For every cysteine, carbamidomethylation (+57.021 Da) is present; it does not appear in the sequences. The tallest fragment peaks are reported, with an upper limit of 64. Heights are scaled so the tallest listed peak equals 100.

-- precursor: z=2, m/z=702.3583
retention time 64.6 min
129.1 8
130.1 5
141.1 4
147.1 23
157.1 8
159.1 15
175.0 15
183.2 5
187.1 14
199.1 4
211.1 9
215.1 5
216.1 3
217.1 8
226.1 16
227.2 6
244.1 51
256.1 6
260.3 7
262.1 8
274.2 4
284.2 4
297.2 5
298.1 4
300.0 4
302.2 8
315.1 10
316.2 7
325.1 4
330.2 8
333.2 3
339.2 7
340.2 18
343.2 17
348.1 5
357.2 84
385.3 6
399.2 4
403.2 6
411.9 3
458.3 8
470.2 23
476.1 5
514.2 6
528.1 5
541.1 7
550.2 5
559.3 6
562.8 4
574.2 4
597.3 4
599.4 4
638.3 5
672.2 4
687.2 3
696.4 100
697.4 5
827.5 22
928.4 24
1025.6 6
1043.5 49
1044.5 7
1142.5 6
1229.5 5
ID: SSSVDTMPELPLK (prob. 0.99)
Chemical formula: C60H102N14O22S
Calculated monoisotopic mass: 1402.7014 Da
Precursor error: +0.5 ppm
Intensity explained: 69%
Cleavages seen: 10 of 12
Stretches of unproven order: L12-K13
Marked peaks: 129.1 -> y1-H2O | 147.1 -> y1 or a2 | 157.1 -> b2-H2O | 175.0 -> b2 | 244.1 -> b3-H2O | 260.3 -> y2 | 262.1 -> b3 | 333.2 -> a4 | 339.2 -> y3-H2O | 340.2 -> y3-NH3 | 343.2 -> b4-H2O | 357.2 -> y3 | 458.3 -> b5-H2O | 470.2 -> y4 | 476.1 -> b5 | 559.3 -> b6-H2O | 599.4 -> y5 | 696.4 -> y6 | 697.4 -> y6 13C | 827.5 -> y7 | 928.4 -> y8 | 1025.6 -> y9-H2O | 1043.5 -> y9 | 1044.5 -> y9 13C | 1142.5 -> y10

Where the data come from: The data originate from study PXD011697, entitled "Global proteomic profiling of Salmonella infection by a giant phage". The material is from Salmonella phage SPN3US. Recorded for this sample: material: cells; medium: M9CA medium with glucose. Protease: trypsin. Instrument = Orbitrap Fusion Lumos. Fragment tolerance: 0.5 m/z.